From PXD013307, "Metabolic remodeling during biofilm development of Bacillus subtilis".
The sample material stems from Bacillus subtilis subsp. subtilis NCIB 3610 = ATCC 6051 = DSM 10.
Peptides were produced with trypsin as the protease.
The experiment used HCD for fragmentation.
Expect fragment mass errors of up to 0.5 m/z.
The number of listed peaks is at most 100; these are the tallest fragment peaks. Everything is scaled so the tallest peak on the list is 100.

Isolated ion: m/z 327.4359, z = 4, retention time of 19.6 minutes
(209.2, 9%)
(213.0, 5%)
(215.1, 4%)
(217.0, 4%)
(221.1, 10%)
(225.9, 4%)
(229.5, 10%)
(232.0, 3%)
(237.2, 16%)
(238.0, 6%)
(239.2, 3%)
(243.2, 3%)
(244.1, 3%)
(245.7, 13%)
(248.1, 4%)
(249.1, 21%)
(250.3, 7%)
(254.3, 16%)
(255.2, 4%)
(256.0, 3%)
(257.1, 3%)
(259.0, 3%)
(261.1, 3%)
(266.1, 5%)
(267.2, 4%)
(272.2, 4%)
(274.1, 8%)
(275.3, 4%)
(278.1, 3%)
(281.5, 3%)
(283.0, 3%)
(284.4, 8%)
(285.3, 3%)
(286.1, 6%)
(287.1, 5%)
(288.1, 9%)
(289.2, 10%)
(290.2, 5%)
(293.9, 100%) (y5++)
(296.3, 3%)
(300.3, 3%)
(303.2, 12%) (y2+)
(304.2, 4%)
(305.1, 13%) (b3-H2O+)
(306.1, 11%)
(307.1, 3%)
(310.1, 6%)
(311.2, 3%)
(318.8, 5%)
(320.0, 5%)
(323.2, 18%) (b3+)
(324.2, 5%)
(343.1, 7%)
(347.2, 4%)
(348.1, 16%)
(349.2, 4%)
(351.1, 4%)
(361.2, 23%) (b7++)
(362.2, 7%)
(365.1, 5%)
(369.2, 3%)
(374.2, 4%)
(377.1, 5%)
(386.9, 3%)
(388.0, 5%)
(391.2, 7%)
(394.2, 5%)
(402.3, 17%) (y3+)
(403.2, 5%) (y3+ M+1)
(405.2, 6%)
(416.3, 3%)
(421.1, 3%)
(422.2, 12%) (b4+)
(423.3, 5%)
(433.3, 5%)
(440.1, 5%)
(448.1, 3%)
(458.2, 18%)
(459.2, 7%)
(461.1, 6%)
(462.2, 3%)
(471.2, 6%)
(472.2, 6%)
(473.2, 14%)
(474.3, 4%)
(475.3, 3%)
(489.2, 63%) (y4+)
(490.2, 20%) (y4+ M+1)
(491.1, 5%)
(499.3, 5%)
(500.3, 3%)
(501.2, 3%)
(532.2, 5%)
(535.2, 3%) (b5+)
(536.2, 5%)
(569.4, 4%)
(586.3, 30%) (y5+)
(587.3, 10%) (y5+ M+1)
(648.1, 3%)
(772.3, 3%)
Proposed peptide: GQHVIADPSVRK [almost certain, 99%]
Mods: none
Formula: C56H95N19O17
Theoretical neutral mass: 1305.7153 Da
Mass error: -0.6 ppm
Matched intensity: 39%
Species: Bacillus subtilis